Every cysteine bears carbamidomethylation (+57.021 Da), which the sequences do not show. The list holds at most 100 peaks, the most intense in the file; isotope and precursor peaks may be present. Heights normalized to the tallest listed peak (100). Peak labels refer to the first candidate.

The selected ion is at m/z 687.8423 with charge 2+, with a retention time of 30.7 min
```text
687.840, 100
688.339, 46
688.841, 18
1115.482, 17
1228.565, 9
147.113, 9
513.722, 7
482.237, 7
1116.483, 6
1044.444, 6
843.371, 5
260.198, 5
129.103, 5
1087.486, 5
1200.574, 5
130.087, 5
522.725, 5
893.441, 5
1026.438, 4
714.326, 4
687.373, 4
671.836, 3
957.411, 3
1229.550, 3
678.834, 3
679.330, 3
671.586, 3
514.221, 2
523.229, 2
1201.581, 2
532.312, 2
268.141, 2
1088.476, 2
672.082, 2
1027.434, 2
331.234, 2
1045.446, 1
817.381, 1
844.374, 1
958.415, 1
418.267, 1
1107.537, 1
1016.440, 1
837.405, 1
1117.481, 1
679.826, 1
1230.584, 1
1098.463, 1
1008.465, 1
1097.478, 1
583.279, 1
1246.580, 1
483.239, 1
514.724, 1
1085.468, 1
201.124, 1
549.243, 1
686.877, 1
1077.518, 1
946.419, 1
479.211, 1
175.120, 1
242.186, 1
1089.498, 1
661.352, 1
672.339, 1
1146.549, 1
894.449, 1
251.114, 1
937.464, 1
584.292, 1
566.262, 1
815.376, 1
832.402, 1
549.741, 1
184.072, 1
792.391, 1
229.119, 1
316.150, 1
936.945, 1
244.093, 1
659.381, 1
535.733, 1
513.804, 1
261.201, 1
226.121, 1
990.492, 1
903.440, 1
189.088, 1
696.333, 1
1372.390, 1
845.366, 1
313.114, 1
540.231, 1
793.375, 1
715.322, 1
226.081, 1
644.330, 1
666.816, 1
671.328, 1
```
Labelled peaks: 147.113 [y(1)], 260.198 [y(2)], 331.234 [y(3)], 418.267 [y(4)], 532.312 [y(5)], 661.352 [y(6)], 792.391 [y(7)], 893.441 [y(8)], 1008.465 [y(9)], 1107.537 [y(10)], 268.141 [b(2)], 482.237 [b(4)], 583.279 [b(5)], 714.326 [b(6)], 843.371 [b(7)], 957.411 [b(8)], 479.211 [b(8)++], 1044.444 [b(9)], 522.725 [b(9)++], 1115.482 [b(10)], 1228.565 [b(11)], 129.103 [y(1)-H2O], 130.087 [y(1)-NH3], 242.186 [y(2)-H2O], 644.330 [y(6)-NH3], 251.114 [b(2)-NH3], 566.262 [b(5)-NH3], 1026.438 [b(9)-H2O], 513.722 [b(9)-H2O++], 1097.478 [b(10)-H2O], 1098.463 [b(10)-NH3], 549.243 [b(10)-H2O++], 815.376 [a(7)], 1087.486 [a(10)], 1200.574 [a(11)], 678.834 [prec-H2O++], 687.840 [prec++], 226.081 [internal EN-H2O], 244.093 [internal EN], 316.150 [internal VDT], 261.201 [y(2) isotope], 483.239 [b(4) isotope], 514.221 [b(9)-H2O++ isotope], 514.724 [b(9)-H2O++ 2nd isotope], 523.229 [b(9)++ isotope], 549.741 [b(10)-H2O++ isotope], 679.330 [prec-H2O++ isotope], 679.826 [prec-H2O++ 2nd isotope], 688.339 [prec++ isotope], 688.841 [prec++ 2nd isotope], 844.374 [b(7) isotope], 894.449 [y(8) isotope], 958.415 [b(8) isotope], 1027.434 [b(9)-H2O isotope], 1045.446 [b(9) isotope], 1116.483 [b(10) isotope], 1117.481 [b(10) 2nd isotope], 1201.581 [a(11) isotope]
Candidates, best first:
* [-17.0265]-QRVDTMENSAIK, probability 0.99
Mods: cyclisation to pyroglutamate on the N-terminus
Calculated monoisotopic mass: 1373.6609 Da
Error: +6.6 ppm
Measured neutral mass: 1373.670 Da
Residues whose order the peaks leave open: Q1-R2

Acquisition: The biological material was derived from Homo sapiens. Proteins were cut into peptides with trypsin. How were the ions fragmented? By HCD.